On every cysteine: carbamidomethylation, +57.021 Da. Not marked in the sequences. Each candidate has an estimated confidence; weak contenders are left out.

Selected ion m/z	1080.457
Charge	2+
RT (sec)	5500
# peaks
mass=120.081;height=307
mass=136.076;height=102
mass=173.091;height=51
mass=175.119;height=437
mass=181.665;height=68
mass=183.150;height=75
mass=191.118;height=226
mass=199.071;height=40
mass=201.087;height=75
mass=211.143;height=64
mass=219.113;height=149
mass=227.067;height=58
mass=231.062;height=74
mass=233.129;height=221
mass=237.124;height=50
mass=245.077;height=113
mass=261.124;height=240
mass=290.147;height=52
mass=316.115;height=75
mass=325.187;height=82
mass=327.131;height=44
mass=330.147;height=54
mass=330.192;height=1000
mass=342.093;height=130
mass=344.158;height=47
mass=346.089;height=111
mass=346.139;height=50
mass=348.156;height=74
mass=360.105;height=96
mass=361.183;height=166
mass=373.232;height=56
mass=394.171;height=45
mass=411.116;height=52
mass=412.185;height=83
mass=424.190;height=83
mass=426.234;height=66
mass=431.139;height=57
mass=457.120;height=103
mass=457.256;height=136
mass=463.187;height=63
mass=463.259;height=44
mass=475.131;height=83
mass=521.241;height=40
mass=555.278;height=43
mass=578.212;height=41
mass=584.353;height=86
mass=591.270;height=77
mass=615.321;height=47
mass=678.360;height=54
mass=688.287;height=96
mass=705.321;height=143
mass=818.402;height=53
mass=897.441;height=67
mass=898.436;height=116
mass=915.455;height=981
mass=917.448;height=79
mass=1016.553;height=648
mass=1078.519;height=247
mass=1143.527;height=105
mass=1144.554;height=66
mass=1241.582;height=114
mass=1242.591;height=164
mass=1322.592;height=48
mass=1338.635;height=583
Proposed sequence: FAEDDDEPYYPINTEADR
Confidence: 0.99
Modifications: none; Formula: C94H130N22O37; Bond coverage: 14 of 17; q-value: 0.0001; Organism: Mycobacterium tuberculosis; Observed mass: 2158.899 Da; Order taken from the database: F1-A2, D6-E7, T14-E15
Fragment matches:
ion	m/z
y8	915.455
y11	1338.635
y1	175.119
imm F	120.081
y9	1078.519
int(PY)	261.124
a2	191.118
int(PY-CO)	233.129
y3	361.183
y10 isotope	1242.591
b2	219.113
y6	705.321
int(EDD-H2O)	342.093
y8-NH3	898.436
y10	1241.582
int(ED)	245.077
int(DDD)	346.089
imm Y	136.076
y6-NH3	688.287
int(EDD)	360.105
int(EDDD)	475.131
int(PYY)	424.190
int(PIN)	325.187
y5	591.270
int(AE)	201.087
int(AED)	316.115
int(PI-CO)	183.150
int(DD)	231.062
b3	348.156
y8-H2O	897.441
int(PINT)	426.234
int(PI)	211.143
b4	463.187
int(ED-H2O)	227.067
int(AEDD)	431.139
b3-H2O	330.147
y7	818.402
y2	290.147
int(AE-CO)	173.091
y3-NH3	344.158
int(PINTE)	555.278
b5	578.212
int(PYYP)	521.241

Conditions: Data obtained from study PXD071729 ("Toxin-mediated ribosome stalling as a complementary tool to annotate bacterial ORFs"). The sample was sourced from Mycobacterium tuberculosis H37Rv. Digestion was done with trypsin. Tandem mass spectra were obtained on Orbitrap Eclipse.